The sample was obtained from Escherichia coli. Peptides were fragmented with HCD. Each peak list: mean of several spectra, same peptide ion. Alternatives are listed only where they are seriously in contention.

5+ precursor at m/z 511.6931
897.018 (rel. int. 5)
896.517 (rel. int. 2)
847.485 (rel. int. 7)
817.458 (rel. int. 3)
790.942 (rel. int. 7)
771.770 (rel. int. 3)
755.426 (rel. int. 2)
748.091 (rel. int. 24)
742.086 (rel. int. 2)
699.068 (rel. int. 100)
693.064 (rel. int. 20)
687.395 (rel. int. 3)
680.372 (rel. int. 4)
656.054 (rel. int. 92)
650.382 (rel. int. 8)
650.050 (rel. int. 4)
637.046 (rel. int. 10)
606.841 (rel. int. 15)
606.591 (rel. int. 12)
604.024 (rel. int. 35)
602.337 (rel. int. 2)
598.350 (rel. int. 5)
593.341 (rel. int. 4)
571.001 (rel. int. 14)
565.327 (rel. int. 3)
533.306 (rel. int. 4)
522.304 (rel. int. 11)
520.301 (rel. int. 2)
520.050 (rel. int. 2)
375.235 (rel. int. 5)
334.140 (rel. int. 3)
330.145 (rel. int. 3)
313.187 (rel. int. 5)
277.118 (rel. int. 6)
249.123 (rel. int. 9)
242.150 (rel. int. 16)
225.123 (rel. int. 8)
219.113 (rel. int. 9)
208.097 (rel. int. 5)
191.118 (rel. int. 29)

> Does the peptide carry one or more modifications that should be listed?
No.

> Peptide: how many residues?
It has 23 residues.

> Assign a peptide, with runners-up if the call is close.
LQAFEGVVIAIRNRGLHSAFTVR, probability 99%

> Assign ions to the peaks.
191.118 is internal AF-CO, 219.113 is internal AF, 225.123 is b2-NH3, 242.150 is b2, 249.123 is internal FT, 277.118 is internal FE, 313.187 is b3, 334.140 is internal FEG, 375.235 is y3, 522.304 is y4, 533.306 is y14 3+, 571.001 is y15 3+, 593.341 is y5, 604.024 is y16 3+, 637.046 is y17 3+, 656.054 is y18 3+, 680.372 is y6, 699.068 is y19 3+, 748.091 is y20 3+, 755.426 is y13-NH3 2+, 771.770 is y21 3+, 790.942 is y14-NH3 2+, 847.485 is y15-NH3 2+, 897.018 is y16-NH3 2+